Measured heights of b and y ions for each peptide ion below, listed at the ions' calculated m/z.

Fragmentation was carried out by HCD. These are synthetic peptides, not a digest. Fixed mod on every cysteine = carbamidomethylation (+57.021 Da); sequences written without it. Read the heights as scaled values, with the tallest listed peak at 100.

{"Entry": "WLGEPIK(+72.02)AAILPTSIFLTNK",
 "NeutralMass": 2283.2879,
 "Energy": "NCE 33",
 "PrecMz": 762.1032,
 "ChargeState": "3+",
 "data": [[147.113, 4, "y1"], [181.605, 9, "y3^2"], [261.156, 9, "y2"], [300.171, 12, "b2"], [357.192, 3, "b3"], [362.203, 15, "y3"], [448.747, 31, "b7^2"], [475.287, 14, "y4"], [484.266, 19, "b8^2"], [486.235, 11, "b4"], [510.790, 21, "y9^2"], [519.785, 5, "b9^2"], [583.287, 3, "b5"], [622.356, 22, "y5"], [696.372, 11, "b6"], [735.440, 7, "y6"], [822.472, 21, "y7"], [896.488, 12, "b7"], [905.511, 3, "b16^2"], [923.520, 14, "y8"], [967.525, 19, "b8"], [1020.572, 100, "y9"], [1038.562, 39, "b9"], [1133.656, 17, "y10"], [1151.646, 16, "b10"], [1246.741, 7, "y11"], [1264.730, 4, "b11"], [1317.778, 2, "y12"], [1388.815, 4, "y13"]]}

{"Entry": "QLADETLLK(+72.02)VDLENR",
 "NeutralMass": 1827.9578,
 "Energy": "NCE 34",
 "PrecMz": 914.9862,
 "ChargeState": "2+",
 "data": [[175.119, 26, "y1"], [242.150, 25, "b2"], [289.162, 35, "y2"], [313.187, 18, "b3"], [418.204, 14, "y3"], [428.214, 5, "b4"], [473.254, 3, "y7^2"], [531.289, 68, "y4"], [557.257, 4, "b5"], [586.338, 2, "y9^2"], [646.315, 52, "y5"], [658.304, 5, "b6"], [745.384, 63, "y6"], [771.388, 4, "b7"], [850.957, 2, "y14^2"], [884.472, 3, "b8"], [945.500, 100, "y7"], [1058.584, 83, "y8"], [1171.668, 52, "y9"], [1272.716, 51, "y10"], [1401.758, 25, "y11"], [1516.785, 27, "y12"], [1587.822, 51, "y13"], [1700.906, 3, "y14"]]}

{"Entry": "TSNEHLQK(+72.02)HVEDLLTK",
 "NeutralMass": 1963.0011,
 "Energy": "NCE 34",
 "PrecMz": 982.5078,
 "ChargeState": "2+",
 "data": [[147.113, 25, "y1"], [189.087, 4, "b2"], [248.160, 54, "y2"], [361.245, 28, "y3"], [432.173, 6, "b4"], [474.329, 23, "y4"], [569.231, 40, "b5"], [574.278, 22, "b9^2"], [589.356, 14, "y5"], [623.812, 16, "b10^2"], [682.315, 36, "b6"], [688.334, 16, "b11^2"], [718.398, 14, "y6"], [745.847, 100, "b12^2"], [766.925, 9, "y12^2"], [802.389, 20, "b13^2"], [810.374, 22, "b7"], [817.467, 7, "y7"], [858.931, 7, "b14^2"], [909.455, 6, "b15^2"], [954.525, 21, "y8"], [1010.490, 31, "b8"], [1147.549, 18, "b9"], [1154.642, 12, "y9"], [1246.617, 7, "b10"], [1282.700, 11, "y10"], [1395.784, 14, "y11"], [1490.687, 17, "b12"]]}

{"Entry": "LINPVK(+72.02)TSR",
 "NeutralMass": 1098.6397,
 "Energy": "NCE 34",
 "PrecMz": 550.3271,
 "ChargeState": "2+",
 "data": [[175.119, 16, "y1"], [227.175, 28, "b2"], [262.151, 8, "y2"], [331.695, 3, "y5^2"], [341.218, 7, "b3"], [363.199, 11, "y3"], [380.222, 32, "y6^2"], [437.243, 8, "y7^2"], [563.315, 23, "y4"], [662.383, 13, "y5"], [759.436, 100, "y6"], [873.479, 97, "y7"], [986.563, 5, "y8"]]}

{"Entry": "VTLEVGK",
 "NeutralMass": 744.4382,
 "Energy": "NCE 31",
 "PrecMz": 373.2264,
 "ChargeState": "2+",
 "data": [[147.113, 100, "y1"], [201.123, 40, "b2"], [204.134, 28, "y2"], [216.626, 1, "y4^2"], [273.168, 4, "y5^2"], [303.203, 36, "y3"], [314.207, 3, "b3"], [323.692, 2, "y6^2"], [432.245, 33, "y4"], [443.250, 2, "b4"], [542.318, 1, "b5"], [545.329, 74, "y5"], [599.340, 1, "b6"], [646.377, 73, "y6"]]}

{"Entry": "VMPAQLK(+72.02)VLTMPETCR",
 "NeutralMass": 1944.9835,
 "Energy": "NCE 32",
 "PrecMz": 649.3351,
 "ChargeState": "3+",
 "data": [[175.119, 61, "y1"], [231.116, 100, "b2"], [328.169, 15, "b3"], [399.206, 10, "b4"], [420.736, 25, "b7^2"], [526.812, 4, "b9^2"], [527.265, 14, "b5"], [553.770, 6, "y9^2"], [640.349, 16, "b6"], [653.828, 3, "y10^2"], [662.293, 10, "y5"], [774.400, 2, "y12^2"], [793.333, 2, "y6"], [809.918, 3, "y13^2"], [840.465, 67, "b7"], [939.533, 62, "b8"], [1052.617, 1, "b9"], [1153.665, 2, "b10"]]}

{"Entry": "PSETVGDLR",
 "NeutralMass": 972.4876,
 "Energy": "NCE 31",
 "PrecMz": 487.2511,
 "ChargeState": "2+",
 "data": [[175.119, 31, "y1"], [185.092, 31, "b2"], [280.164, 3, "y5^2"], [288.203, 100, "y2"], [314.135, 9, "b3"], [403.230, 2, "y3"], [415.182, 8, "b4"], [460.251, 21, "y4"], [514.251, 3, "b5"], [559.320, 16, "y5"], [660.367, 38, "y6"], [686.299, 5, "b7"], [789.410, 42, "y7"], [876.442, 80, "y8"]]}

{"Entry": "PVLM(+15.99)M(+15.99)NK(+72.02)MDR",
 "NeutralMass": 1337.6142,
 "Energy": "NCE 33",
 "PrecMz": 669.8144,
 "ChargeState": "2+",
 "data": [[175.119, 37, "y1"], [197.128, 100, "b2"], [290.146, 7, "y2"], [310.213, 23, "b3"], [421.186, 13, "y3"], [457.248, 12, "b4"], [515.212, 14, "y7^2"], [571.754, 14, "y8^2"], [621.302, 10, "y4"], [735.345, 20, "y5"], [882.381, 27, "y6"], [1029.416, 15, "y7"], [1142.500, 33, "y8"], [1241.569, 5, "y9"]]}

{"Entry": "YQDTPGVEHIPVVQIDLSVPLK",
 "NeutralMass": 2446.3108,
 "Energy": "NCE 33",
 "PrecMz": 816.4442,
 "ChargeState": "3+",
 "data": [[147.113, 18, "y1"], [260.197, 6, "y2"], [292.129, 52, "b2"], [357.250, 94, "y3"], [407.156, 25, "b3"], [456.318, 8, "y4"], [508.204, 12, "b4"], [514.228, 6, "b9^2"], [543.350, 9, "y5"], [654.400, 6, "y12^2"], [656.434, 10, "y6"], [710.942, 2, "y13^2"], [761.346, 3, "b7"], [771.461, 15, "y7"], [779.472, 2, "y14^2"], [884.545, 15, "y8"], [890.389, 4, "b8"], [970.564, 19, "y18^2"], [1012.604, 15, "y9"], [1021.088, 6, "y19^2"], [1027.448, 11, "b9"], [1078.602, 11, "y20^2"], [1111.672, 12, "y10"], [1140.532, 9, "b10"], [1210.741, 3, "y11"], [1307.793, 100, "y12"], [1420.877, 5, "y13"], [1435.722, 4, "b13"], [1557.936, 3, "y14"], [1686.979, 3, "y15"]]}

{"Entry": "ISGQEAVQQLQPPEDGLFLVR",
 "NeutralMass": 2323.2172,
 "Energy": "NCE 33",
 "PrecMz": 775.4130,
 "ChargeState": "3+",
 "data": [[175.119, 35, "y1"], [201.123, 12, "b2"], [258.145, 3, "b3"], [274.187, 3, "y2"], [386.203, 4, "b4"], [515.246, 7, "b5"], [523.287, 23, "y9^2"], [571.814, 78, "y10^2"], [586.283, 11, "b6"], [685.352, 11, "b7"], [704.445, 25, "y6"], [813.410, 6, "b8"], [819.472, 8, "y7"], [941.469, 17, "b9"], [948.515, 20, "y8"], [1045.568, 34, "y9"], [1054.553, 6, "b10"], [1142.620, 100, "y10"], [1270.679, 7, "y11"]]}

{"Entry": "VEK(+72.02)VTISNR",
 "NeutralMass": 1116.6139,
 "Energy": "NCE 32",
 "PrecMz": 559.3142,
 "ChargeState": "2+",
 "data": [[175.119, 75, "y1"], [229.118, 28, "b2"], [289.162, 8, "y2"], [376.194, 40, "y3"], [415.237, 1, "b7^2"], [429.234, 60, "b3"], [445.259, 8, "y7^2"], [472.258, 5, "b8^2"], [489.278, 15, "y4"], [509.780, 9, "y8^2"], [528.303, 1, "b4"], [590.326, 100, "y5"], [629.350, 1, "b5"], [689.394, 82, "y6"], [889.510, 62, "y7"], [1018.553, 1, "y8"]]}

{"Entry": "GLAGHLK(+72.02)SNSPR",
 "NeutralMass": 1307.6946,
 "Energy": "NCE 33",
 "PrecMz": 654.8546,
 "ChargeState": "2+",
 "data": [[171.113, 25, "b2"], [175.119, 7, "y1"], [242.150, 6, "b3"], [272.172, 16, "y2"], [299.171, 2, "b4"], [359.204, 8, "y3"], [436.230, 33, "b5"], [437.243, 6, "y7^2"], [473.247, 9, "y4"], [505.773, 55, "y8^2"], [534.283, 36, "y9^2"], [549.314, 21, "b6"], [560.279, 48, "y5"], [569.802, 48, "y10^2"], [626.344, 7, "y11^2"], [749.430, 12, "b7"], [760.395, 95, "y6"], [836.462, 3, "b8"], [873.479, 100, "y7"], [950.505, 4, "b9"], [1010.538, 21, "y8"], [1037.537, 5, "b10"], [1067.559, 34, "y9"], [1138.596, 20, "y10"]]}

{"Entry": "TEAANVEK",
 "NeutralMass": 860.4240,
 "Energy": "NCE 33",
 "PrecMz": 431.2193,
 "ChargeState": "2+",
 "data": [[147.113, 100, "y1"], [231.098, 35, "b2"], [276.155, 21, "y2"], [373.172, 10, "b4"], [375.224, 5, "y3"], [489.267, 53, "y4"], [560.304, 78, "y5"]]}

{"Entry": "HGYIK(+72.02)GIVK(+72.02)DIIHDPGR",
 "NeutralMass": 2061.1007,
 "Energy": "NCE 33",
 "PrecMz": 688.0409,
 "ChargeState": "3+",
 "data": [[175.119, 9, "y1"], [195.088, 18, "b2"], [232.140, 1, "y2"], [291.143, 14, "y5^2"], [329.193, 100, "y3"], [336.179, 2, "b5^2"], [347.685, 4, "y6^2"], [364.690, 5, "b6^2"], [404.227, 2, "y7^2"], [421.232, 2, "b7^2"], [444.220, 8, "y4"], [461.741, 2, "y8^2"], [471.235, 16, "b4"], [561.799, 3, "y9^2"], [570.824, 1, "b9^2"], [581.279, 25, "y5"], [611.333, 3, "y10^2"], [628.338, 1, "b10^2"], [671.351, 12, "b5"], [694.363, 18, "y6"], [696.386, 3, "y12^2"], [728.373, 17, "b6"], [796.444, 5, "y13^2"], [807.447, 10, "y7"], [809.951, 2, "b13^2"], [841.457, 21, "b7"], [852.986, 2, "y14^2"], [867.465, 12, "b14^2"], [922.474, 18, "y8"], [934.517, 2, "y15^2"], [940.525, 20, "b8"], [963.028, 2, "y16^2"], [1122.590, 15, "y9"], [1140.641, 3, "b9"], [1221.659, 9, "y10"], [1255.668, 19, "b10"], [1334.743, 1, "y11"], [1368.752, 8, "b11"], [1391.764, 7, "y12"], [1481.836, 4, "b12"], [1591.880, 1, "y13"]]}